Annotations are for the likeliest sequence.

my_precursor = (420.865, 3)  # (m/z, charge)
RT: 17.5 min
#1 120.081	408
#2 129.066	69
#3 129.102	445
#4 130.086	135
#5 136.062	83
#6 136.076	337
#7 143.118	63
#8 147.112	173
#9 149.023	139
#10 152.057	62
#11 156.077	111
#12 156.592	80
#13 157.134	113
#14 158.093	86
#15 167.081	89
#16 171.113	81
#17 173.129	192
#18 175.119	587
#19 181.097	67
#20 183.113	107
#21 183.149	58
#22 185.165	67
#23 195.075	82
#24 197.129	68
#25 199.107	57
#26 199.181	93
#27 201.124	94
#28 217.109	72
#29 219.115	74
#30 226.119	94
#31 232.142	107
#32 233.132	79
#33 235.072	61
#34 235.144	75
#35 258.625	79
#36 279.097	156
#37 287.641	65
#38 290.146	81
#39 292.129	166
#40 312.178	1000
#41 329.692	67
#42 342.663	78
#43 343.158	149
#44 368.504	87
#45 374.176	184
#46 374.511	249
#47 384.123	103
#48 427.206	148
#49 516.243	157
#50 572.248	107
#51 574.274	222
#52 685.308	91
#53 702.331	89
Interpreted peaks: 175.119 y1 +R, 312.178 y2 +H, 156.592 y2(2+), 427.206 y3 +D, 574.274 y4 +F, 287.641 y4(2+), 702.331 y5 +Q, 158.093 y1-NH3, 685.308 y5-NH3, 342.663 y5-H2O(2+), 343.158 y5-NH3(2+), 516.243 y8-H2O(2+), 195.075 b2-NH3, 171.113 int PT-CO, 181.097 int PT-H2O, 199.107 int PT, 120.081 immonium F
Best match: NPTM[Oxidation]VQFDHR
Certainty: almost certain, 99%
Formula: C53H81N17O17S
Share of listed intensity explained: 44%
Bond coverage: 5 of 9
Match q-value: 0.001
Precursor neutral mass: 1259.573 Da
Specificity: one end was not made by the enzyme
Order not fixed by the main ion series: N1-V5

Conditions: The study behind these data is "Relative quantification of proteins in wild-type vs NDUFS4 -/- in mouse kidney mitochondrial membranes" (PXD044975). The sample originates from Mus musculus. Sample conditions: material: kidney mitochondrial membranes; genotype: wild type; health: healthy; time: age 4-5 weeks. Digestion: trypsin. Acquisition details: instrument Q Exactive HF, fragmentation HCD.